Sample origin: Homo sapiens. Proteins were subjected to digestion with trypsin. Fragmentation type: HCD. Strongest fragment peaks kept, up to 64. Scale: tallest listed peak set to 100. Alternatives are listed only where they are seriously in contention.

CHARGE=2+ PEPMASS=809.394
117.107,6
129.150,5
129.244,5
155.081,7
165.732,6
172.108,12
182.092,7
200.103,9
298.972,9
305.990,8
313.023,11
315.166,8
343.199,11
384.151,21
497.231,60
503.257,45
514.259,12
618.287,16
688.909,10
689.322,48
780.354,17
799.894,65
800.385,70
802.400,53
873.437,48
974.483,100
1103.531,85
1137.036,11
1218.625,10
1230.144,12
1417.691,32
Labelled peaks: {"y4+": 503.26, "y5+": 618.29, "y6+": 689.32, "y7+": 802.40, "y8+": 873.44, "y9+": 974.48, "y10+": 1103.53, "y13+": 1417.69, "b2+": 200.10, "b5+": 514.26, "b2-H2O+": 182.09, "b4-NH3+": 384.15, "b5-NH3+": 497.23, "a2+": 172.11, "p-H2O++": 799.89, "p-NH3++": 800.39, "internal SNL": 315.17}
Leading candidate: QASNLETAIADAEQR picked at isotope +1
Confidence: fairly high, 90%
Also possible: none in contention
Mods: none | Formula: C65H109N21O27 | Calculated monoisotopic mass: 1615.7802 Da | Explained intensity: 84% | Cleavages seen: 8 of 14 | Taxon: Homo sapiens | Measured neutral mass: 1616.773 Da (M+1 peak) | Order not fixed by the main ion series: Q1-A2, S3-L5, A12-R15